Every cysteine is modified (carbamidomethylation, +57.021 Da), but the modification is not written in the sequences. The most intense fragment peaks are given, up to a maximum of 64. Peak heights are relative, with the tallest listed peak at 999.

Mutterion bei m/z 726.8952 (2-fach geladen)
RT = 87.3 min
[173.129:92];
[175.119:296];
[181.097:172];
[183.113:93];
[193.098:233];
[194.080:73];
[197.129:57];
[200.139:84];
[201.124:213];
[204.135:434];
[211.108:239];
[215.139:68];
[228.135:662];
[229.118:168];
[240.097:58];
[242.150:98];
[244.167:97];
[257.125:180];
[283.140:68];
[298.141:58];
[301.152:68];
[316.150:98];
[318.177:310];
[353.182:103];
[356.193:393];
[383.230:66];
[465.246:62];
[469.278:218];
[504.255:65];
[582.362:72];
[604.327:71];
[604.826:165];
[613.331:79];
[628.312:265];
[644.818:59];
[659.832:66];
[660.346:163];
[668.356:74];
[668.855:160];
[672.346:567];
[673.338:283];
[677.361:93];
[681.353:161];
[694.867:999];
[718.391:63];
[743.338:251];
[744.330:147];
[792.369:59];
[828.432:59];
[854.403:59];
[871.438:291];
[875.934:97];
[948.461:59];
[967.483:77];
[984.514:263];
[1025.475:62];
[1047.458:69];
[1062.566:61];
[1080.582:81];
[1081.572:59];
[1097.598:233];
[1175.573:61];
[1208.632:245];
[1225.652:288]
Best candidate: VQQLLKDYFNGK
How sure: 99%
Runners-up: none
Modifications: none
Chemical formula: C67H105N17O19
Theoretical neutral mass: 1451.7773 Da
Share of listed intensity explained: 52%
Backbone bonds with an ion: 10 of 11
Observed mass: 1451.776 Da
Order taken from the database: G11-K12
Fragment assignments: y2 at 204.14, y3 at 318.18, y4 at 465.25, y5 at 628.31, y6 at 743.34, y7 at 871.44, y8 at 984.51, y9 at 1097.60, y10 at 1225.65, y10²⁺ at 613.33, y11²⁺ at 677.36, b2 at 228.14, b3 at 356.19, b4 at 469.28, b5 at 582.36, y3-NH3 at 301.15, y7-NH3 at 854.40, y8-NH3 at 967.48, y9-NH3 at 1080.58, y10-NH3 at 1208.63, y10-H2O²⁺ at 604.33, y10-NH3²⁺ at 604.83, y11-H2O²⁺ at 668.36, y11-NH3²⁺ at 668.86, b2-NH3 at 211.11, a2 at 200.14, precursor-NH3²⁺ at 718.39, QL internal at 242.15, QQ internal at 257.13

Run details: Protein digestion was performed with trypsin. MS/MS on Q Exactive, fragmentation by HCD.